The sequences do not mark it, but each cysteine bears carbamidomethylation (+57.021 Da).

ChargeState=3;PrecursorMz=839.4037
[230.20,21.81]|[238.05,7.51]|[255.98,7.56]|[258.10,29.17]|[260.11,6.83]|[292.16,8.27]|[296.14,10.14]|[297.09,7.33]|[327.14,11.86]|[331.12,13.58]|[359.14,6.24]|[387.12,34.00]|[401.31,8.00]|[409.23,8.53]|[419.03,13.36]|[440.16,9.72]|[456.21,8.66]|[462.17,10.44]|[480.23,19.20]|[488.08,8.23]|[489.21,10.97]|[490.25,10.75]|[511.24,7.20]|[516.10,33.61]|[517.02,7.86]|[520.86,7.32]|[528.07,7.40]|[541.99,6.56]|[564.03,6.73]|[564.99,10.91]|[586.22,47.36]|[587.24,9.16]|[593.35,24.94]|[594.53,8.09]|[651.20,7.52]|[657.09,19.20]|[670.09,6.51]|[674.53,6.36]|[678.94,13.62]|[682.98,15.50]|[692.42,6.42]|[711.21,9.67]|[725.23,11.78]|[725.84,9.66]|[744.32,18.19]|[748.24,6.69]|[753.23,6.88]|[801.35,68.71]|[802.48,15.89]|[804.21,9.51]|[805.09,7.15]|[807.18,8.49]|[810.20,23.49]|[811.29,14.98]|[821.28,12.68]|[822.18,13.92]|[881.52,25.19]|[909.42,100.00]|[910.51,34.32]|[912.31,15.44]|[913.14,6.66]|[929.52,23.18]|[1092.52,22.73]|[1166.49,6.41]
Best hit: ALASHICGVPCEEYQGSAPSAALK
Probability: 99%
Chemical formula: C107H170N30O36S2 | Calculated mass: 2515.1835 Da | Precursor error: +2.3 ppm | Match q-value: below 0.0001 | Protein match: Assimilatory nitrate reductase electron transfer subunit (nasB, P42433) | Residues: 298-321 | Taxon: Bacillus subtilis | Order taken from the database: A1-A3, S4-H5, G8-V9, P10-E13, S17-A18, S20-A21, L23-K24
Assigned peaks: 238.05 = b3-H2O | 255.98 = b3 | 260.11 = y2 | 331.12 = y3 | 401.31 = y9++ | 462.17 = b5-H2O | 480.23 = b5 | 489.21 = y5 | 586.22 = y6 | 587.24 = y6 M+1 | 593.35 = b6 | 594.53 = b6 M+1 | 725.23 = y20+++ or a7 | 744.32 = y8 | 753.23 = b7 | 801.35 = y9 | 802.48 = y9 M+1 | 804.21 = y15++ | 909.42 = b9 | 910.51 = b9 M+1 | 929.52 = y10 | 1092.52 = y11

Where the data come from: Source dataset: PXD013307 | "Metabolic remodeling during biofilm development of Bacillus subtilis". Organism of origin: Bacillus subtilis subsp. subtilis NCIB 3610 = ATCC 6051 = DSM 10. Experimental condition: strain: NCIB 3610; material: pellicle biofilm cells; time: 32 h. The proteins had been digested by trypsin. Fragmentation mode: HCD. Fragments were measured at unit resolution, so match them within 0.5 m/z.